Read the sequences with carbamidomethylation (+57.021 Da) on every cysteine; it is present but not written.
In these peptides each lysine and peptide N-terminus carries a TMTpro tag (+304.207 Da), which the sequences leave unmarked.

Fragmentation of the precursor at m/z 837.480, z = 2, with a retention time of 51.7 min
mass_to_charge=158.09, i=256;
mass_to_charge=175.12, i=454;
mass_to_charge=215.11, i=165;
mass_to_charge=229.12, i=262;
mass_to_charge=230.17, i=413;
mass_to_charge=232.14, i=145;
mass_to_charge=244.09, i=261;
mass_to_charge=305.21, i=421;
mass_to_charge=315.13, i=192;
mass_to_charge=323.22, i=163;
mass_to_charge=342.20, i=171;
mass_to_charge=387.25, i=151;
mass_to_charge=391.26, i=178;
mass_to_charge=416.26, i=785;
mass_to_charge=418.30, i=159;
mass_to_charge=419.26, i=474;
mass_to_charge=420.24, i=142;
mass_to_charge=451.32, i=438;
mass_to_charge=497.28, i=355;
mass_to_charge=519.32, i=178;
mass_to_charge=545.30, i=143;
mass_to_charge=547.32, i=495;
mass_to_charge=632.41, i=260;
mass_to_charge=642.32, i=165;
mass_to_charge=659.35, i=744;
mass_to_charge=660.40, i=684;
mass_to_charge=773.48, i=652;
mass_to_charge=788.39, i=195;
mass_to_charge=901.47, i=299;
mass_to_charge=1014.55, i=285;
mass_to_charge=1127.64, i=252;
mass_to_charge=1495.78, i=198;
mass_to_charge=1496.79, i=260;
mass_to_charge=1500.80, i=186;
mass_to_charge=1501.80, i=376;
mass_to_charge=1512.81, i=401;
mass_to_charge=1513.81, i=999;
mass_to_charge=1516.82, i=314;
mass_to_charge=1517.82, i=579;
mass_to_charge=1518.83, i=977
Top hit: NQLILENEALGR (99%)
Chemical formula: C66[13C]7H125N19[15N]2O23 | Theoretical neutral mass: 1672.9433 Da | Bonds covered: 10 of 11 | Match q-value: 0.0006 | Protein: Golgin-45 (Blzf1, Q6AYB8) | Location: 188-199 | Order not fixed by the main ion series: A9-L10
Fragment annotation:
mass_to_charge=158.09, i=256, ann=y1-NH3+;
mass_to_charge=175.12, i=454, ann=y1+;
mass_to_charge=215.11, i=165, ann=y2-NH3+;
mass_to_charge=229.12, i=262, ann=unknown;
mass_to_charge=230.17, i=413, ann=unknown;
mass_to_charge=232.14, i=145, ann=y2+;
mass_to_charge=244.09, i=261, ann=internal-EN;
mass_to_charge=305.21, i=421, ann=cleaved tag;
mass_to_charge=315.13, i=192, ann=internal-NEA;
mass_to_charge=323.22, i=163, ann=unknown;
mass_to_charge=342.20, i=171, ann=unknown;
mass_to_charge=387.25, i=151, ann=unknown;
mass_to_charge=391.26, i=178, ann=a1+;
mass_to_charge=416.26, i=785, ann=y4+;
mass_to_charge=418.30, i=159, ann=unknown;
mass_to_charge=419.26, i=474, ann=b1+;
mass_to_charge=420.24, i=142, ann=unknown;
mass_to_charge=451.32, i=438, ann=unknown;
mass_to_charge=497.28, i=355, ann=unknown;
mass_to_charge=519.32, i=178, ann=a2+;
mass_to_charge=545.30, i=143, ann=y5+;
mass_to_charge=547.32, i=495, ann=b2+;
mass_to_charge=632.41, i=260, ann=a3+;
mass_to_charge=642.32, i=165, ann=y6-NH3+;
mass_to_charge=659.35, i=744, ann=y6+;
mass_to_charge=660.40, i=684, ann=b3+;
mass_to_charge=773.48, i=652, ann=b4+;
mass_to_charge=788.39, i=195, ann=y7+;
mass_to_charge=901.47, i=299, ann=y8+;
mass_to_charge=1014.55, i=285, ann=y9+;
mass_to_charge=1127.64, i=252, ann=y10+;
mass_to_charge=1495.78, i=198, ann=unknown;
mass_to_charge=1496.79, i=260, ann=unknown;
mass_to_charge=1500.80, i=186, ann=unknown;
mass_to_charge=1501.80, i=376, ann=unknown;
mass_to_charge=1512.81, i=401, ann=unknown;
mass_to_charge=1513.81, i=999, ann=unknown;
mass_to_charge=1516.82, i=314, ann=unknown;
mass_to_charge=1517.82, i=579, ann=unknown;
mass_to_charge=1518.83, i=977, ann=unknown

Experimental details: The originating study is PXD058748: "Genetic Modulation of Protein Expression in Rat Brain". The sample was taken from Rattus norvegicus. Conditions of this sample: material: whole brain. The protease here was trypsin. These are HCD spectra acquired on Orbitrap Fusion.